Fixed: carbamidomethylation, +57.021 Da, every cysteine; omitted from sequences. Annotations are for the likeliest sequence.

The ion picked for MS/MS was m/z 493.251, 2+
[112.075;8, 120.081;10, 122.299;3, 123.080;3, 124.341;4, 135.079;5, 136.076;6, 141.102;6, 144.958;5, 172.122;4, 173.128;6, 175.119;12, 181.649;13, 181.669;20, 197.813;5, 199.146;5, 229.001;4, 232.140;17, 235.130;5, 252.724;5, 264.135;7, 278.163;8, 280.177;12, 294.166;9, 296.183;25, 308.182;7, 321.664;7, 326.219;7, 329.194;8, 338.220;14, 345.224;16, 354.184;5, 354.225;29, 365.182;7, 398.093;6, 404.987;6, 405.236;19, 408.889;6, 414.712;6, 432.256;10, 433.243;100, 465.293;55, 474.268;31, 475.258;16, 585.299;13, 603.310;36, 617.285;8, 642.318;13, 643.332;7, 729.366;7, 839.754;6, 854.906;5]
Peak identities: y1 at 175.119 | y2 at 232.140 | y3 at 345.224 | y4 at 474.268 | y5 at 603.310 | y5-H2O at 585.299 | b4-H2O at 365.182
Peptide: [Gln->pyro-Glu]-QASLEELGR
Assignment confidence: 99%
Lower-ranked matches: none
Mods: cyclisation to pyroglutamate on the N-terminus
Chemical formula: C41H68N12O16
Explained intensity: 20%
Cleavages seen: 5 of 8
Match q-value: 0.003

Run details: Species of origin: Mycobacterium tuberculosis H37Rv. The protein sample was treated with trypsin for digestion. The measurements were made on Orbitrap Eclipse.